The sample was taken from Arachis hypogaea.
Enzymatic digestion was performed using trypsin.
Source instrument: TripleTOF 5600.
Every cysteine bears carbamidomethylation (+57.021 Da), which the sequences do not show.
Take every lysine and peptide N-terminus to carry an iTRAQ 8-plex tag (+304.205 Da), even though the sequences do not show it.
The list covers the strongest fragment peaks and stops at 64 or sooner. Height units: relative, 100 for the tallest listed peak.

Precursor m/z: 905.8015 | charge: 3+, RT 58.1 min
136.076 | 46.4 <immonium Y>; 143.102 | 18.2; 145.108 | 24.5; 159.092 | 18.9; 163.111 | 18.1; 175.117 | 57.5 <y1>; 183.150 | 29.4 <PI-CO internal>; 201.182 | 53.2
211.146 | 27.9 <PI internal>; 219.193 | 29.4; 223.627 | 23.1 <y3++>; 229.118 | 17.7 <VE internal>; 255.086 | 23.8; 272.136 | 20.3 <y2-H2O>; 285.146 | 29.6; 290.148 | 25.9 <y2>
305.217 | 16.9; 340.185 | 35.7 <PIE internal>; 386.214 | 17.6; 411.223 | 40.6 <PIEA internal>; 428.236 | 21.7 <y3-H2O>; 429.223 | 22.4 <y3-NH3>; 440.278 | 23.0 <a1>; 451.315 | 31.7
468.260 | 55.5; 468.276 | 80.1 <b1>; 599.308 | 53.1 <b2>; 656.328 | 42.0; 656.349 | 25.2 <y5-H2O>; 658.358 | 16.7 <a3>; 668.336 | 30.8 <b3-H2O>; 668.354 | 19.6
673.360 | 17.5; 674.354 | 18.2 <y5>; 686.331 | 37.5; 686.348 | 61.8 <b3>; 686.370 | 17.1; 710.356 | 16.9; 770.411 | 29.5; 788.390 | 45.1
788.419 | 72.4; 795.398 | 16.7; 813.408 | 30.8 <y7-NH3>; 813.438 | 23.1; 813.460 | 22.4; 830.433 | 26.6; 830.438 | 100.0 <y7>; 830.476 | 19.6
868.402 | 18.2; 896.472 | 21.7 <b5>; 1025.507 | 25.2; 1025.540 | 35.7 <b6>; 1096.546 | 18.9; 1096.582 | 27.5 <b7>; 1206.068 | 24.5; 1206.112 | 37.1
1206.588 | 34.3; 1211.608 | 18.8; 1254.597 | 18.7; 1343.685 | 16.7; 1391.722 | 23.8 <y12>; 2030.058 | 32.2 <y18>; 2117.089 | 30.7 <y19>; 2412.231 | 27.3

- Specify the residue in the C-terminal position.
  Arginine (R).

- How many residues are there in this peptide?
  21 residues in total.

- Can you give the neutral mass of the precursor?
  2714.383 Da. Working: subtract the proton mass 1.00728 from the m/z, then multiply by 3.

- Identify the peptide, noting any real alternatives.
  YMSPIEAVEYGIIDGVIDRDR
Chance of being right: 99%

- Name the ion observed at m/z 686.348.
  The annotation at m/z 686.348 is b3, which stands for the first 3 residues (YMS), charge 1+.

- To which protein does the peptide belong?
  ATP-dependent Clp protease proteolytic subunit (Ahy_Scaffold1g107334, A0A444WVF1), residues 252 to 272.